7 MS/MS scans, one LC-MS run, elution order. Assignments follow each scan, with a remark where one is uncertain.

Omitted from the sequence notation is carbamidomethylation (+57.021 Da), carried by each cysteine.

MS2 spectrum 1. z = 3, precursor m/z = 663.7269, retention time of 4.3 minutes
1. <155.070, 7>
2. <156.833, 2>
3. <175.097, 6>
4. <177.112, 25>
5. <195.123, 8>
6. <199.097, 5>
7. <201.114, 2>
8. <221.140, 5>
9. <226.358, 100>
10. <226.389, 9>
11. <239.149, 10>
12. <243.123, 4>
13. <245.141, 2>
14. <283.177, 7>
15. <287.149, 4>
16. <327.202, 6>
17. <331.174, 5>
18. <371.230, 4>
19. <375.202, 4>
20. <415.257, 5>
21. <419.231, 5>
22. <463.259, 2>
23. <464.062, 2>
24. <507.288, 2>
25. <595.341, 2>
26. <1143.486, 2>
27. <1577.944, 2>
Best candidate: none found

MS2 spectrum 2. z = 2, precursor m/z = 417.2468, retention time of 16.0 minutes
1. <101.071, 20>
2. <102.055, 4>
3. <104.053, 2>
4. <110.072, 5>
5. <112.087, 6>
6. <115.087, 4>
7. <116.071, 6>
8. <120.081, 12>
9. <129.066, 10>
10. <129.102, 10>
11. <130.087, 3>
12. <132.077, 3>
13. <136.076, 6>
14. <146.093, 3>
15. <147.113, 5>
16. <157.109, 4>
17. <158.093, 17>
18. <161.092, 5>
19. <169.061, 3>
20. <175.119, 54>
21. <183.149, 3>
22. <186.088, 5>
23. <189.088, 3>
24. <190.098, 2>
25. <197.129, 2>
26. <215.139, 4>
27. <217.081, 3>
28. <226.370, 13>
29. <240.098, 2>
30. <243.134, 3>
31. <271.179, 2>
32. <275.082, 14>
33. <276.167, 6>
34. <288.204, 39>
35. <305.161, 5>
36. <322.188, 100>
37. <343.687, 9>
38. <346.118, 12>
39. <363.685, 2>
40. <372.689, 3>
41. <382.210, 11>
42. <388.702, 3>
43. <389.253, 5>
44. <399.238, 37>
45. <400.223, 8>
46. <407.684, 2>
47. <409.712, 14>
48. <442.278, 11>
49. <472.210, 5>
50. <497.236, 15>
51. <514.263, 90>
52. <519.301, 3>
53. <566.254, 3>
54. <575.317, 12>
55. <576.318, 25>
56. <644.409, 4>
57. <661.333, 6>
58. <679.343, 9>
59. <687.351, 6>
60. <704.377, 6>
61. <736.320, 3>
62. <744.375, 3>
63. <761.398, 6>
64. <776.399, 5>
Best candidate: no confident match

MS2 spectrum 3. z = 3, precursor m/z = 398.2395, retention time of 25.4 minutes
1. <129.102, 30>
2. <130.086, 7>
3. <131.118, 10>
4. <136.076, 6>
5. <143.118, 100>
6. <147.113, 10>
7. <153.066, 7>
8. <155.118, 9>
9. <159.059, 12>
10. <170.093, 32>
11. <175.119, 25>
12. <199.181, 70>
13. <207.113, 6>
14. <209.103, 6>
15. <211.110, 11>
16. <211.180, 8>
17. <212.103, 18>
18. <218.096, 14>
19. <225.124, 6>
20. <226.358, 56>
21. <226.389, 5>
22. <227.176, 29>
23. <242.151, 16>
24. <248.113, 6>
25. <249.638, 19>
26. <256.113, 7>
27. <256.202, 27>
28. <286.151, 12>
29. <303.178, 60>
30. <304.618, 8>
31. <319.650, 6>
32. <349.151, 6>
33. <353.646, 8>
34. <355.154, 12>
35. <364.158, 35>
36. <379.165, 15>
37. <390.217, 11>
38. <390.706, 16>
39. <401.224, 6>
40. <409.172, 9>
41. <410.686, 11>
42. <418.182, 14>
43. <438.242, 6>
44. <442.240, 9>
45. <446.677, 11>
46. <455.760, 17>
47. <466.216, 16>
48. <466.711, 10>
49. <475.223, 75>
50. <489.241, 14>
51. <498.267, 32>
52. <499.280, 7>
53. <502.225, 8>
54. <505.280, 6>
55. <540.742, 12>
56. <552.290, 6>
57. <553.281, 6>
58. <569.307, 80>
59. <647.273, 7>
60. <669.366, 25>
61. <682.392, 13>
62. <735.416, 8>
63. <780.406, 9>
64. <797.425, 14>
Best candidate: KLVLSVYSAGR
Est. probability: 0.45
Next best: n/a
Assignments: {"y3": 303.178, "y1": 175.119, "y3-NH3": 286.151, "y4": 390.217, "immonium Y": 136.076, "y5": 553.281}

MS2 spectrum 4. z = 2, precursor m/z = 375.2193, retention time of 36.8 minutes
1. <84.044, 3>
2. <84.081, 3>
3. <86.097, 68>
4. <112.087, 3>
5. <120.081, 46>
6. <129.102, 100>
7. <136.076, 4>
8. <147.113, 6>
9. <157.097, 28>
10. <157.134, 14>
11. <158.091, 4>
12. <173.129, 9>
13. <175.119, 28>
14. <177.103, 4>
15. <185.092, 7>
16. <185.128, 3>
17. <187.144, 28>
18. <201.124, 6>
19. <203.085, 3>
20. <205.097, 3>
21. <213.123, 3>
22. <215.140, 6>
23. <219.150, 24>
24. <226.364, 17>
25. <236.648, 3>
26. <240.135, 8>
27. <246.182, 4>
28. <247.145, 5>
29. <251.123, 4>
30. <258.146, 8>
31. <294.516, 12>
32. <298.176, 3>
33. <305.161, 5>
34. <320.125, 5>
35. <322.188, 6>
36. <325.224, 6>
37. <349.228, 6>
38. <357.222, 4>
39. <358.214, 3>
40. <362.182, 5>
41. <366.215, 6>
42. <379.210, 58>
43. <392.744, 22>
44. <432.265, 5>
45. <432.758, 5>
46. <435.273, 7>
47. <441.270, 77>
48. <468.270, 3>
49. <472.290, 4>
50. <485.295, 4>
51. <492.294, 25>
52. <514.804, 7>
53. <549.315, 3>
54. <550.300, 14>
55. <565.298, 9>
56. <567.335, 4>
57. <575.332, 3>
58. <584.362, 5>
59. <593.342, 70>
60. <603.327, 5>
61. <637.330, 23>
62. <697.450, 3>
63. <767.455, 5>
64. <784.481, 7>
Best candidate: GVTLGFR
Est. probability: 0.80
Next best: n/a
Assignments: {"a2": 129.102, "y5": 593.342, "immonium L/I": 86.097, "y3": 379.210, "immonium F": 120.081, "b2": 157.097, "y1": 175.119, "internal-TL-CO": 187.144, "y4": 492.294, "internal-VT-CO": 173.129, "b3": 258.146, "b3-H2O": 240.135, "internal-VT": 201.124, "internal-TL": 215.140, "p-H2O++": 366.215, "y2": 322.188, "y3-NH3": 362.182, "y2-NH3": 305.161, "y1-NH3": 158.091, "internal-GF-CO": 177.103, "internal-GF": 205.097, "immonium R-NH3": 112.087, "y5-H2O": 575.332}

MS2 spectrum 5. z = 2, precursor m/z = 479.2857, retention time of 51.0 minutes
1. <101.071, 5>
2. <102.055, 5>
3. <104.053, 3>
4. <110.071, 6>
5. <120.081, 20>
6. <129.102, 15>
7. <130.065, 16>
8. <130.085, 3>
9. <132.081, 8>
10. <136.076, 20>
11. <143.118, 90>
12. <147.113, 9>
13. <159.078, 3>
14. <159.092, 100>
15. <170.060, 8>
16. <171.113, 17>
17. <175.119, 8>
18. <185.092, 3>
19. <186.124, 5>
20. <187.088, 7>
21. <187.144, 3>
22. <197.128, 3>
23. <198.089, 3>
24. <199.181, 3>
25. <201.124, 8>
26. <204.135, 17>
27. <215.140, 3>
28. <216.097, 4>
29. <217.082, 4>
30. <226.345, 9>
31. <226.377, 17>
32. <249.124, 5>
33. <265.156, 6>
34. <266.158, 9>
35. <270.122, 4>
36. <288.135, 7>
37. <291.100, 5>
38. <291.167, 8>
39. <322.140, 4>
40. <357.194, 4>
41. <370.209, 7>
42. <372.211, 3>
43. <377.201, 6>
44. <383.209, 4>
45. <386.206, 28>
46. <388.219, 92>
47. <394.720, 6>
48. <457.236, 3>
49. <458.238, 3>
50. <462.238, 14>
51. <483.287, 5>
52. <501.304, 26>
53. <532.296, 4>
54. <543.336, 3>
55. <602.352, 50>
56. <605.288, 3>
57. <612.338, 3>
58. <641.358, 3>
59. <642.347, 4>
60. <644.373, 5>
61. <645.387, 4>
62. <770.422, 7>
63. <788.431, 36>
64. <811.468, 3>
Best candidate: unidentified
A peptide near this m/z would explain some peaks: GLWTLPSGK (2+, m/z 479.77): y1 147.113, b2 171.113, y2 204.135, y3 291.167, b3 357.194, y4 388.219, b4 458.238, y5 501.304, y6 602.352, y7 788.431

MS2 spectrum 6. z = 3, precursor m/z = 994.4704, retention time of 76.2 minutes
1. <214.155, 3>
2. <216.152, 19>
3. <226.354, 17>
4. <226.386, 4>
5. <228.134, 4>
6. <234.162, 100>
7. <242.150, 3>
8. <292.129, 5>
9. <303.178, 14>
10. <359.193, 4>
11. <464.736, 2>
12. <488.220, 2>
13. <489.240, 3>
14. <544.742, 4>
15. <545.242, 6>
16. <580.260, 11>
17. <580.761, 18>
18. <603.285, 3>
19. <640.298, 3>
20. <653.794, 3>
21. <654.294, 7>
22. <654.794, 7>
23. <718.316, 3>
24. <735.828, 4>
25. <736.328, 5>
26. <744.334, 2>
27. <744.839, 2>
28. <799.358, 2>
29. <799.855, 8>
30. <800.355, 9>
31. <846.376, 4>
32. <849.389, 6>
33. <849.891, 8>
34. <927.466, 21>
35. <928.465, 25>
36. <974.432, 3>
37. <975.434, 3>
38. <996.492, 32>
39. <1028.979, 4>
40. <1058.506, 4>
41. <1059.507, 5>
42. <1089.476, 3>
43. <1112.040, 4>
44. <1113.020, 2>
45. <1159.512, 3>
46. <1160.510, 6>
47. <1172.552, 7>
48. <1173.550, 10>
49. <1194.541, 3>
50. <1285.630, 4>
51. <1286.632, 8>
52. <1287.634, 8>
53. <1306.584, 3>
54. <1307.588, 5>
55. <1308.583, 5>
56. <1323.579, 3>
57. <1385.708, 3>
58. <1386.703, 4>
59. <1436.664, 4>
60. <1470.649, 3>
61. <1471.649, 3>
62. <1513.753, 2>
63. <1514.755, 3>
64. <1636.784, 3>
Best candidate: no reliable match

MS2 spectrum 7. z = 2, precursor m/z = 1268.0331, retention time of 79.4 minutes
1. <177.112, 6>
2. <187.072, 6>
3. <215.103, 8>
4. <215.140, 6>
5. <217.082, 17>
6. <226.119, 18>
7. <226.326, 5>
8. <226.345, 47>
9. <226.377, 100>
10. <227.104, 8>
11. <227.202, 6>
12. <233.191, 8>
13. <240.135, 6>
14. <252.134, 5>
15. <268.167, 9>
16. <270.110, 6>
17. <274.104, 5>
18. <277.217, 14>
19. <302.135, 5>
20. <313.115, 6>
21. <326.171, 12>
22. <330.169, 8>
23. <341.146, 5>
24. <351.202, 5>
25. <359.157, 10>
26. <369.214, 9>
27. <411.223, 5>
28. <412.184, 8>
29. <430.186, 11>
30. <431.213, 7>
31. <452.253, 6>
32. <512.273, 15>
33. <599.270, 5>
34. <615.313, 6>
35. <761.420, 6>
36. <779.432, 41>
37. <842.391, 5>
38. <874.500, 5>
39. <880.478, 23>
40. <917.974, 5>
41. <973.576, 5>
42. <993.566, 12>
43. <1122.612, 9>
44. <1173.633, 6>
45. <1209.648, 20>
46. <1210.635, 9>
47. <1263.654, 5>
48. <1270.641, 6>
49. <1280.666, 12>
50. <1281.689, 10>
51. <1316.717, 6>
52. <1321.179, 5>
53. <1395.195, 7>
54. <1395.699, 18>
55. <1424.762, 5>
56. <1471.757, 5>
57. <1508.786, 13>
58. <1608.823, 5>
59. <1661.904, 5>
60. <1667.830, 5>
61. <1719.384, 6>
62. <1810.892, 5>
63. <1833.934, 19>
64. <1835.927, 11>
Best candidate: no peptide assigned

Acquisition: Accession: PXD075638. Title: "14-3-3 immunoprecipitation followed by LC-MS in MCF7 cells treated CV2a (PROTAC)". Species: Homo sapiens. Digestion protease: trypsin. The mass spectrometer used was Orbitrap Exploris 480, with HCD as the fragmentation method.